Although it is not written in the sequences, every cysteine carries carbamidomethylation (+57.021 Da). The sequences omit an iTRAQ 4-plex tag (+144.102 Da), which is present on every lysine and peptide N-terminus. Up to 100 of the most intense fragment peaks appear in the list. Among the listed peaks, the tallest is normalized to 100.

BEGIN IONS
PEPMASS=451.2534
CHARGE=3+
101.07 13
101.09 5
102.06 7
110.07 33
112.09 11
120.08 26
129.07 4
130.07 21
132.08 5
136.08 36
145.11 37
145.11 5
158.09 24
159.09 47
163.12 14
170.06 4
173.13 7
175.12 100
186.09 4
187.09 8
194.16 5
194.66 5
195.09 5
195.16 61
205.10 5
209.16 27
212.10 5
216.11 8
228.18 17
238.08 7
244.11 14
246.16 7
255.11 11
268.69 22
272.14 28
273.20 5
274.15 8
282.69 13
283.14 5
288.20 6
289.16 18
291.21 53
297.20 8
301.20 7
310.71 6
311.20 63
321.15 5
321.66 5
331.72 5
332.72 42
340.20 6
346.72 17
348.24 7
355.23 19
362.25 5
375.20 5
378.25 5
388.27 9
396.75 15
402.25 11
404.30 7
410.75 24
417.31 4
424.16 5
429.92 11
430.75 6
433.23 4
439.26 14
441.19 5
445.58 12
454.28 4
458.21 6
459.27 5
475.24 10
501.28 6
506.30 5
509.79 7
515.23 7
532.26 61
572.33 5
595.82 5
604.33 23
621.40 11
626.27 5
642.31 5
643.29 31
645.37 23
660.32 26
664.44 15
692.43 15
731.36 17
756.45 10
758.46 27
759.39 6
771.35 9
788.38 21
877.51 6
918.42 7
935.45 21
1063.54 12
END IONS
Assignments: 101.07 [Imm-Q]; 112.09 [Imm-R-17]; 120.08 [Imm-F]; 129.07 [internal GA]; 145.11 [cleaved tag]; 158.09 [y1-17]; 159.09 [Imm-W]; 175.12 [y1]; 186.09 [internal QG]; 205.10 [internal FG]; 209.16 [b1^2+]; 216.11 [internal GW-28]; 244.11 [internal GW]; 272.14 [y2-17]; 282.69 [b2^2+]; 289.16 [y2]; 311.20 [b3^2+]; 346.72 [b4^2+]; 410.75 [b5^2+]; 417.31 [b1]; 430.75 [b6-17^2+]; 439.26 [b6^2+]; 445.58 [parent-17^3+]; 458.21 [y3-17]; 475.24 [y3]; 515.23 [y4-17]; 532.26 [y4]; 621.40 [b3]; 643.29 [y5-17]; 660.32 [y5]; 664.44 [a4]; 692.43 [b4]; 731.36 [y6]; 771.35 [y7-17]; 788.38 [y7]; 877.51 [b6]; 918.42 [y8-17]; 935.45 [y8]
Call: KFGAQGWNR
Assignment confidence: confident
Next best: -
Mods: only the fixed ones | Theoretical neutral mass: 1350.7400 Da | Mass error: -1.2 ppm | Matched intensity: 53% | Bond coverage: 8 of 8 | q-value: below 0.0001 | Taxon: Mus musculus | Residues whose order the peaks leave open: none

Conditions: The sample originates from Mus musculus. Recorded for this sample: material: sperm; itraq mix: Cmtm4 knockout and wild type. Digestion protease: trypsin. Measured on Q Exactive.